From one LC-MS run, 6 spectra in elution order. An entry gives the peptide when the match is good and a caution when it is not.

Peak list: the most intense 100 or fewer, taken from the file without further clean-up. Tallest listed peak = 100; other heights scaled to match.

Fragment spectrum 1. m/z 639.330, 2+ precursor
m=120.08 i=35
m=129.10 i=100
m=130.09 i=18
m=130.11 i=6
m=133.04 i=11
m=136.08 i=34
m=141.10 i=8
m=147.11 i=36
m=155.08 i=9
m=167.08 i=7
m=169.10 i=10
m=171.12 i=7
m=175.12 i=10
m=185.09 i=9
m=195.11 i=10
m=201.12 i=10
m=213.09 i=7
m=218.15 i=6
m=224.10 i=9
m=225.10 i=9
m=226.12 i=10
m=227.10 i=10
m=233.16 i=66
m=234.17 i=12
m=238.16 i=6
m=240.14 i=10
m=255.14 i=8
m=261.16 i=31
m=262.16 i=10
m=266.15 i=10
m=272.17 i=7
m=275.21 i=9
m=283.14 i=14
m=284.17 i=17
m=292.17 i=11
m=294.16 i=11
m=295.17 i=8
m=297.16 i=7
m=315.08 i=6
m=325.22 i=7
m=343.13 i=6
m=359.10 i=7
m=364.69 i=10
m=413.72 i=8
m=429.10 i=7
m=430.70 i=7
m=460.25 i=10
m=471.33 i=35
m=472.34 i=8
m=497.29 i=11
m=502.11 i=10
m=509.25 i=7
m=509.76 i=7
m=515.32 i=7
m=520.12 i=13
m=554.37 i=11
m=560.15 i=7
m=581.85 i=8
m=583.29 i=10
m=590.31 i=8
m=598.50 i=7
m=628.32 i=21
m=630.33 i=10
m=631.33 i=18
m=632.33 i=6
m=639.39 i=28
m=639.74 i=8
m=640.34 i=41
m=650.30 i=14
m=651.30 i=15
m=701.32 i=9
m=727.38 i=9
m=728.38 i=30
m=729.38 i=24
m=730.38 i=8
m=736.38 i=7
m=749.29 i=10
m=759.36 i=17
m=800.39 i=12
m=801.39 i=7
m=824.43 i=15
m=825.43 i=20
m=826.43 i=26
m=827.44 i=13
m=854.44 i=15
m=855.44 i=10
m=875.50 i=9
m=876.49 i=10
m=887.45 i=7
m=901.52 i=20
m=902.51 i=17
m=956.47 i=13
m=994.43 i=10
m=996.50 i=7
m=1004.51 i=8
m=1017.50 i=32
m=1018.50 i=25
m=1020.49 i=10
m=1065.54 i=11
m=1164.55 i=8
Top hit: IFYTTT[Phospho]PVKK
ID confidence: 90%
PTMs: phosphorylation on T6
Monoisotopic mass: 1276.6468 Da
Measured neutral mass: 1276.645 Da
Assigned peaks:
- y1-H2O, 129.10
- a2, 233.16
- y1, 147.11
- y4, 471.33
- F immonium, 120.08
- Y immonium, 136.08
- y8, 1017.50
- b2, 261.16
- y8 iso1, 1018.50
- y1-NH3, 130.09
- y7, 854.44
- a2 iso1, 234.17
- y5-H3PO4, 554.37
- y7 iso1, 855.44
- p-H2O²⁺, 630.33
- b2 iso1, 262.16
- y2, 275.21
- y4 iso1, 472.34
- internal-PVK, 325.22
- y8²⁺, 509.25
- y1-H2O iso1, 130.11

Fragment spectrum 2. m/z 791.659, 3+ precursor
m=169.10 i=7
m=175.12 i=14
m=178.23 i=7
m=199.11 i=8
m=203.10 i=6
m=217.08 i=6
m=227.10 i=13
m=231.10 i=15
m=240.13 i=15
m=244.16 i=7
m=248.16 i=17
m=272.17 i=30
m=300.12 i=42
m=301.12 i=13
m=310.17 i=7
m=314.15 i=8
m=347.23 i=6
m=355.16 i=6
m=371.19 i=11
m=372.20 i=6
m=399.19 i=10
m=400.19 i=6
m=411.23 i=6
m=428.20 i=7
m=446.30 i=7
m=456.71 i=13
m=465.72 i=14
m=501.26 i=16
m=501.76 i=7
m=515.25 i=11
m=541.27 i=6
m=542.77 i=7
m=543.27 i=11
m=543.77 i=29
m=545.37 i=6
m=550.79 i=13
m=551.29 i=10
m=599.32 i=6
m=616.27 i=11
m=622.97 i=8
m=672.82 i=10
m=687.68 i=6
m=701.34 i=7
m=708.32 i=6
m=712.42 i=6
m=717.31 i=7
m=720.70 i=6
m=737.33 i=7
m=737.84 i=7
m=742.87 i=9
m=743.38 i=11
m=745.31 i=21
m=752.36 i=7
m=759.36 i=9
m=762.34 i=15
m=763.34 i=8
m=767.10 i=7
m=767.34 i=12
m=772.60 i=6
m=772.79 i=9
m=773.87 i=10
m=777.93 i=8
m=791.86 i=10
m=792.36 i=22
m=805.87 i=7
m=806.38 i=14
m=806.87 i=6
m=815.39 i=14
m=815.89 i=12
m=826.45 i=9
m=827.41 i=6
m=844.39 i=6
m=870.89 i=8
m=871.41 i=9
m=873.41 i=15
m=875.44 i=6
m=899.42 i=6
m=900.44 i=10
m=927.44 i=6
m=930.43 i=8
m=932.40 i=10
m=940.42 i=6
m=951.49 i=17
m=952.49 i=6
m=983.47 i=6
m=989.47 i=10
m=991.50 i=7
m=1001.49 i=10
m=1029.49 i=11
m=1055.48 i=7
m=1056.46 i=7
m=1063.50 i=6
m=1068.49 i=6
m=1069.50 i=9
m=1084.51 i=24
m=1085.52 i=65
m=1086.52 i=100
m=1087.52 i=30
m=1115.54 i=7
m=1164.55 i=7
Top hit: NAQNINPSS[Phospho]S[Phospho]QNSQNFATYK
ID confidence: 15%
Also possible: NAQNINPSSS[Phospho]QNS[Phospho]QNFATYK 15%; NAQNINPS[Phospho]SS[Phospho]QNSQNFATYK 15%; NAQNINPS[Phospho]S[Phospho]SQNSQNFATYK 15%; another sequence or form 40%
Measured neutral mass: 2371.955 Da
Assigned peaks for the leading candidate:
- y6, 743.38
- b3, 314.15
- y2, 310.17
- y9-NH3, 1055.48
- b7, 752.36
- b4, 428.20
- a4, 400.19
- y3, 411.23
- b5, 541.27

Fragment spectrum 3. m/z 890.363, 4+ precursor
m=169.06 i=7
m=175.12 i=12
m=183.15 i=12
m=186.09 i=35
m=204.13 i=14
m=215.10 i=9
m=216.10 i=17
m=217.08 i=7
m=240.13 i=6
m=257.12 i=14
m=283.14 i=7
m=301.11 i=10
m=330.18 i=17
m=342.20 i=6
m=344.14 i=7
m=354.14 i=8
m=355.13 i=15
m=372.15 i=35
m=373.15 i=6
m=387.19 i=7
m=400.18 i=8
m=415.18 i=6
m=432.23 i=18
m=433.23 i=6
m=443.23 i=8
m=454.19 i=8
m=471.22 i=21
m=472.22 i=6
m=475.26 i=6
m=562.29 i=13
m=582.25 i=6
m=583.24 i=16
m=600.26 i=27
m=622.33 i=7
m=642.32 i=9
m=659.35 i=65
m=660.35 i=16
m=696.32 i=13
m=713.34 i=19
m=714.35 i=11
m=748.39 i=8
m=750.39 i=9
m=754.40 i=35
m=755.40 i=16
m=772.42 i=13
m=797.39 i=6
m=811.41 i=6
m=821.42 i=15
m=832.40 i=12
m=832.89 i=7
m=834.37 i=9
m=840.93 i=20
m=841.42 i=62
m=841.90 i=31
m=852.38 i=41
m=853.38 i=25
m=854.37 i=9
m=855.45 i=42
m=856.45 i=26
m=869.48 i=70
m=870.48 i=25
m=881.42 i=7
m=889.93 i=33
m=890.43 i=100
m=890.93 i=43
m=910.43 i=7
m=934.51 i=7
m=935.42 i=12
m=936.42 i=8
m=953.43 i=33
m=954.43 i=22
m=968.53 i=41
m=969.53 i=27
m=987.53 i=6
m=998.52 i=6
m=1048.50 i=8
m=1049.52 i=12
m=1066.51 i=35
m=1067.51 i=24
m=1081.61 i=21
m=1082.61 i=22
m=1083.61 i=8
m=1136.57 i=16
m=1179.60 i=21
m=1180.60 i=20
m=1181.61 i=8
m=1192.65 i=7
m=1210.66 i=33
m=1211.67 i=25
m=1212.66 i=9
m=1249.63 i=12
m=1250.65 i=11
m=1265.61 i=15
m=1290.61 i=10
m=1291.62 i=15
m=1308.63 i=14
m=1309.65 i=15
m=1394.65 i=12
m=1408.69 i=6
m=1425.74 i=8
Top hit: SQSELDDQHDY[Phospho]DSVASDEDTDQEPLPSAGATR
ID confidence: 30%
Also possible: SQSELDDQHDYDS[Phospho]VASDEDTDQEPLPSAGATR 25%; SQS[Phospho]ELDDQHDYDSVASDEDTDQEPLPSAGATR 15%; SQSELDDQHDYDSVAS[Phospho]DEDTDQEPLPSAGATR 10%; another sequence or form 20%
Measured neutral mass: 3557.423 Da
Assigned peaks for the leading candidate:
- y9, 869.48
- y7, 659.35
- y9 iso1, 870.48
- b2, 216.10
- y7²⁺, 330.18
- y7 iso1, 660.35
- y6, 562.29
- y1, 175.12
- y7-NH3, 642.32
- y5, 475.26
- y10, 998.52

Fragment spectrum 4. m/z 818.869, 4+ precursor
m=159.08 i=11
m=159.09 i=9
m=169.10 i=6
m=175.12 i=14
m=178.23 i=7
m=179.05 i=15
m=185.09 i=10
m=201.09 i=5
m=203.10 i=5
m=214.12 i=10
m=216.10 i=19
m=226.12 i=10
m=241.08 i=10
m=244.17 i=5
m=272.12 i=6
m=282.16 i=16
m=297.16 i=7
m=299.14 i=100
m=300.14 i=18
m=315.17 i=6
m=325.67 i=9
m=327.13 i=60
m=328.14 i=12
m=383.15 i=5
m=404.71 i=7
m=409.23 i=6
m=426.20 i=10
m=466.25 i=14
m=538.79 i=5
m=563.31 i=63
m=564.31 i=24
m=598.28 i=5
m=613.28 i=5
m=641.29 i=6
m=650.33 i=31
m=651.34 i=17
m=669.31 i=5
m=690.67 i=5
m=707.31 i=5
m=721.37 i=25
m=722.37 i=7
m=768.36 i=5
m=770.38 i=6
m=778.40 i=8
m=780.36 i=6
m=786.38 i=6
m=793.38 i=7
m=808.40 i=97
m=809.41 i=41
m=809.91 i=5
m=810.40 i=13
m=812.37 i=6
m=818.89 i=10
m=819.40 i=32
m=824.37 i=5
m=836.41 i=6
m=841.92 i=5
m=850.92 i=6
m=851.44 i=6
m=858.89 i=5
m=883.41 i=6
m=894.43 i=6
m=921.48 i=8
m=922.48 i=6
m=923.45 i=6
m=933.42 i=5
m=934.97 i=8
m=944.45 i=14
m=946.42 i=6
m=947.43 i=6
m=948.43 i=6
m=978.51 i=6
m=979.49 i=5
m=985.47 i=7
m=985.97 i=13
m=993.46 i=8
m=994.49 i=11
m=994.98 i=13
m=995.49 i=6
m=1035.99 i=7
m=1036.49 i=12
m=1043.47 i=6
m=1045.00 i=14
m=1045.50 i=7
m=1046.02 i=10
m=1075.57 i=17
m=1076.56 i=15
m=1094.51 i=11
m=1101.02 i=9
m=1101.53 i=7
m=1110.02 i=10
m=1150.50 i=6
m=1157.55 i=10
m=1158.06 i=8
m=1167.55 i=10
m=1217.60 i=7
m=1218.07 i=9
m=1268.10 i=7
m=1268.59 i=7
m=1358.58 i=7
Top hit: YYVNTTTNETTWERPSSS[Phospho]PGISASPGPHR
ID confidence: 60%
Also possible: YYVNTTTNETTWERPSS[Phospho]SPGISASPGPHR 20%; YYVNTTTNETTWERPS[Phospho]SSPGISASPGPHR 15%
Measured neutral mass: 3271.447 Da
Assigned peaks for the leading candidate:
- a2, 299.14
- y8, 808.40
- y5, 563.31
- b2, 327.13
- y8 iso1, 809.41
- y6, 650.33
- y7, 721.37
- y5 iso1, 564.31
- internal-NT, 216.10
- a2 iso1, 300.14
- y11, 1075.57
- y6 iso1, 651.34
- y5²⁺, 282.16
- y4, 466.25
- y1, 175.12
- y20-H3PO4²⁺, 1045.00
- y8 iso2, 810.40
- y19-H3PO4²⁺ iso1, 994.98
- b2 iso1, 328.14
- y19-H3PO4²⁺, 994.49
- internal-SA, 159.08
- internal-VN, 214.12
- b3, 426.20
- internal-PS, 185.09
- y6²⁺, 325.67
- W immonium, 159.09
- y9, 921.48
- y20-H3PO4²⁺ iso1, 1045.50
- y8²⁺, 404.71
- y25-NH3²⁺, 1358.58
- internal-VNT-H2O, 297.16
- y19²⁺, 1043.47
- internal-PSS, 272.12
- y3, 409.23
- y10, 978.51
- y19-H3PO4²⁺ iso2, 995.49
- y9 iso1, 922.48
- internal-VNT, 315.17
- y17-H3PO4²⁺, 850.92
- b5, 641.29
- y12-NH3²⁺, 613.28
- internal-TT, 203.10

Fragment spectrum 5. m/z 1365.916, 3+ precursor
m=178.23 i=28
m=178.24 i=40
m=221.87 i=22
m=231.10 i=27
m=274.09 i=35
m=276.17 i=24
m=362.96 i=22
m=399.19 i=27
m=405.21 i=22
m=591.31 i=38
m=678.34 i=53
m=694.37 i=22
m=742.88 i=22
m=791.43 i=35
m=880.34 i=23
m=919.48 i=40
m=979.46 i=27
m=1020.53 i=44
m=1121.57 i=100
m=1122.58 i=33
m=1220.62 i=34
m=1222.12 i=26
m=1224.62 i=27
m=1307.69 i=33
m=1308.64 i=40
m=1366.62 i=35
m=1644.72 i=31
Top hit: TESVSEASTRPEGES[Phospho]DPEGADSSC[Carbamidomethyl]NESVTTQLSSVETR
ID confidence: 20%
Also possible: TESVSEAS[Phospho]TRPEGESDPEGADSSC[Carbamidomethyl]NESVTTQLSSVETR 20%; TESVS[Phospho]EASTRPEGESDPEGADSSC[Carbamidomethyl]NESVTTQLSSVETR 15%; TES[Phospho]VSEASTRPEGESDPEGADSSC[Carbamidomethyl]NESVTTQLSSVETR 10%; another sequence or form 35%
Measured neutral mass: 4094.726 Da
Assigned peaks for the leading candidate:
- y10, 1121.57
- y6, 678.34
- y9, 1020.53
- y8, 919.48
- y5, 591.31
- y7, 791.43
- y12, 1307.69
- y10 iso1, 1122.58
- b16-H3PO4, 1644.72
- b2, 231.10
- b4-H2O, 399.19
- y2, 276.17
- y3, 405.21

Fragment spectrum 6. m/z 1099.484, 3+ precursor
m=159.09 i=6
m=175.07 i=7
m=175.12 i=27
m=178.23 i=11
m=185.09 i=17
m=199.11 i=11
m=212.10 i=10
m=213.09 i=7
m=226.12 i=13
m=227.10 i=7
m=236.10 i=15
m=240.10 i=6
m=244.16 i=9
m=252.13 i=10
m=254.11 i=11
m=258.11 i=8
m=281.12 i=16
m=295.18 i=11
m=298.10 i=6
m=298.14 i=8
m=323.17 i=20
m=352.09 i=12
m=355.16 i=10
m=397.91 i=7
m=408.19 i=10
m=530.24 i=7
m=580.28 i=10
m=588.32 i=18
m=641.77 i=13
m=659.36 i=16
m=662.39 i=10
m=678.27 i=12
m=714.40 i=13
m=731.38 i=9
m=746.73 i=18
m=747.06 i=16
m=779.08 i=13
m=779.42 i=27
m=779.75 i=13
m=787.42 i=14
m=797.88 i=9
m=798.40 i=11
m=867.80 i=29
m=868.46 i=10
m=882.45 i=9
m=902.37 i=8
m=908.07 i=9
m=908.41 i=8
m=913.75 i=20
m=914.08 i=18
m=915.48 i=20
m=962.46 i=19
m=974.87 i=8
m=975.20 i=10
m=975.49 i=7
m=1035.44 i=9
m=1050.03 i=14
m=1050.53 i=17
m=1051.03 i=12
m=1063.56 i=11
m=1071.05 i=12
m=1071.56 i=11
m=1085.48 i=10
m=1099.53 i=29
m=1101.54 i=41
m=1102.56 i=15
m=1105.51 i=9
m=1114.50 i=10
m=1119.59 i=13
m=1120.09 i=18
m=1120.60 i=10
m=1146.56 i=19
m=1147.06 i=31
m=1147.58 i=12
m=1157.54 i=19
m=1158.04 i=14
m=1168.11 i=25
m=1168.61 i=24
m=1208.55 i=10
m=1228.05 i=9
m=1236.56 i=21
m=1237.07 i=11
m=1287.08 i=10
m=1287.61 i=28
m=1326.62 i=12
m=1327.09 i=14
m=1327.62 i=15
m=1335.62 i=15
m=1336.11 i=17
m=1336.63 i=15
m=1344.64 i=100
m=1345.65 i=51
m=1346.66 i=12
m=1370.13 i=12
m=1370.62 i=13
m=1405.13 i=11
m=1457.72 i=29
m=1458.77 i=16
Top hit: SSTPSS[Phospho]PTGTSSTDSGGQHLGWGEQQGQWLR
ID confidence: 60%
Also possible: SST[Phospho]PSSPTGTSSTDSGGQHLGWGEQQGQWLR 30%; SSTPS[Phospho]SPTGTSSTDSGGQHLGWGEQQGQWLR 5%
Measured neutral mass: 3295.430 Da
Assigned peaks for the leading candidate:
- y11, 1344.64
- y11 iso1, 1345.65
- y9, 1101.54
- y12, 1457.72
- y10, 1287.61
- y1, 175.12
- y23²⁺, 1236.56
- y7, 915.48
- y21²⁺, 1157.54
- y17²⁺, 962.46
- internal-PS, 185.09
- y5, 659.36
- y25²⁺, 1335.62
- y11-NH3, 1327.62
- y21²⁺ iso1, 1158.04
- y6, 787.42
- y25-NH3²⁺, 1327.09
- y26-H3PO4²⁺ iso1, 1370.62
- y26-H3PO4²⁺, 1370.13
- y11-H2O, 1326.62
- y11 iso2, 1346.66
- internal-PSS[Phospho], 352.09
- internal-TP, 199.11
- b4-H2O, 355.16
- y24²⁺, 1287.08
- y23-NH3²⁺, 1228.05
- y20-NH3²⁺, 1105.51
- y13²⁺, 797.88
- b3-H2O, 258.11
- b2, 175.07
- W immonium, 159.09

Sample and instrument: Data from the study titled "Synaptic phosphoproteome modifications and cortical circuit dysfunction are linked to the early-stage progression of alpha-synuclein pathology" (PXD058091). Sample source (organism): Mus musculus. Recorded for this sample: strain: C57; material: sensorimotor cortex homogenate; treatment: alpha-synuclein preformed fibrils; time: 3 months post-injection; extract: phosphopeptide enrichment (PolyMAC). The protease here was trypsin. Fragmentation: HCD; instrument: Orbitrap Fusion Lumos.